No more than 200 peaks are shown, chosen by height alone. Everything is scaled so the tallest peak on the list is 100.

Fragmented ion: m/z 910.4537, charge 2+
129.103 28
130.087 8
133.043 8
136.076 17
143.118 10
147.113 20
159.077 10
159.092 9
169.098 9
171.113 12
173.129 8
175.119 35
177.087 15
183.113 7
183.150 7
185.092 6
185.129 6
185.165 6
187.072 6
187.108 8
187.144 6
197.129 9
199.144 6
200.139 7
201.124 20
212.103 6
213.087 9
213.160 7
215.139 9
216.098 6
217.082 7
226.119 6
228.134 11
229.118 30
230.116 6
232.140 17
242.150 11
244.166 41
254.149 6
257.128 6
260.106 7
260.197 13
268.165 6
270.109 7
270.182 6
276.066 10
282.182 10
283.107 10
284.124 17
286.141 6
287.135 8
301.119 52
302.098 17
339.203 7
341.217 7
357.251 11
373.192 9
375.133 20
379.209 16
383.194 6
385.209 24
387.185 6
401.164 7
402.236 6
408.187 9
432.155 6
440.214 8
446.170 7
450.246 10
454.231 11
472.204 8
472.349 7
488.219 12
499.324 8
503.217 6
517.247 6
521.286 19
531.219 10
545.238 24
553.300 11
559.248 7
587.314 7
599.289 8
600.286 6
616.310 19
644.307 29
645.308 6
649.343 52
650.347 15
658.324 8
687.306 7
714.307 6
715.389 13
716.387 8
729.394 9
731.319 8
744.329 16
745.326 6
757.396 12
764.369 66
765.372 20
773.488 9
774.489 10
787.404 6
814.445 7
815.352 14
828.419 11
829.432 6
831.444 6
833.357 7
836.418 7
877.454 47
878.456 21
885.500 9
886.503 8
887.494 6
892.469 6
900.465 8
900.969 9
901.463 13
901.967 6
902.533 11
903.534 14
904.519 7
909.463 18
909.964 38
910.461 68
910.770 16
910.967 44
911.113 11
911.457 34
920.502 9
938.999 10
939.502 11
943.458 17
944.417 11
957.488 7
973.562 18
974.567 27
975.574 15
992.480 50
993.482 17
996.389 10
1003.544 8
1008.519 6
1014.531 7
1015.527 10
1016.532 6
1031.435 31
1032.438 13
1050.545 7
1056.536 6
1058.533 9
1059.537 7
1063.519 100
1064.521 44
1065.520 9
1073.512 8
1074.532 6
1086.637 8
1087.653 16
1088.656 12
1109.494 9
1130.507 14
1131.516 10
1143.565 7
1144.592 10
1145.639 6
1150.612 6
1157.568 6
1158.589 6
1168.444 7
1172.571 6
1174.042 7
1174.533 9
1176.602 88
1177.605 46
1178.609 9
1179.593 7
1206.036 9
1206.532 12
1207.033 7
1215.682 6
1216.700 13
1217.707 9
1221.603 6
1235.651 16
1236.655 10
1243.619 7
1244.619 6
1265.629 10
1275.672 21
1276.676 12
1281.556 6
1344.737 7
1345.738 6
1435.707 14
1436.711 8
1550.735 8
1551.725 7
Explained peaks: 1063.52 = y10 | 1176.60 = y11 | 910.46 = p++ | 764.37 = y7 | 649.34 = y6 | 992.48 = y9 | 877.45 = y8 | 1177.61 = y11 13C | 910.97 = p++ 13C | 1064.52 = y10 13C | 175.12 = y1 | 229.12 = int. DI | 644.31 = b6 | 545.24 = b5 | 385.21 = b4 | 878.46 = y8 13C | 1275.67 = y12 | 375.13 = int. VDC(+57.02) | 765.37 = y7 13C | 201.12 = int. DI-CO | 616.31 = a6 | 521.29 = y5 | 232.14 = y2 | 993.48 = y9 13C | 943.46 = b9 | 379.21 = y3 | 650.35 = y6 13C | 1435.71 = y13 | 757.40 = b7 | 488.22 = int. DC(+57.02)VI | 171.11 = b2 | 1276.68 = y12 13C | 450.25 = y4 | 143.12 = a2 | 159.08 = int. AD-CO | 276.07 = int. DC(+57.02) | 373.19 = int. C(+57.02)VI | 1178.61 = y11 13C2 | 1065.52 = y10 13C2 | 729.39 = a7 | 1550.74 = y14 | 472.20 = int. DIN(+0.98)Q | 1436.71 = y13 13C | 133.04 = C(cam) immonium | 260.11 = int. C(+57.02)V | 213.16 = int. VI | 1551.73 = y14 13C | 645.31 = b6 13C | 432.16 = int. GVDC(+57.02) | 185.17 = int. VI-CO | 187.07 = int. AD | 185.13 = int. IA | 1056.54 = b10 | 1158.59 = y11-H2O | 517.25 = a5 | 270.18 = b3
Interpretation: LGVDC(+57.02)VIADIN(+0.98)QAAFGR (prob. 0.98)
Modifications: carbamidomethylation on C5 and deamidation on N11
Chemical formula: C78H126N22O26S
Calculated mass: 1818.8934 Da
Precursor error: -0.3 ppm
Cleavages seen: 15 of 16
Measured neutral mass: 1818.893 Da
Residues whose order the peaks leave open: L1-G2

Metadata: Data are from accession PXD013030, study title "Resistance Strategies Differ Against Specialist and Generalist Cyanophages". Conditions of this sample: organism: Synechococcus; treatment: cyanophage infection. The protein sample was treated with trypsin for digestion. How were the spectra acquired? On Q Exactive, using HCD.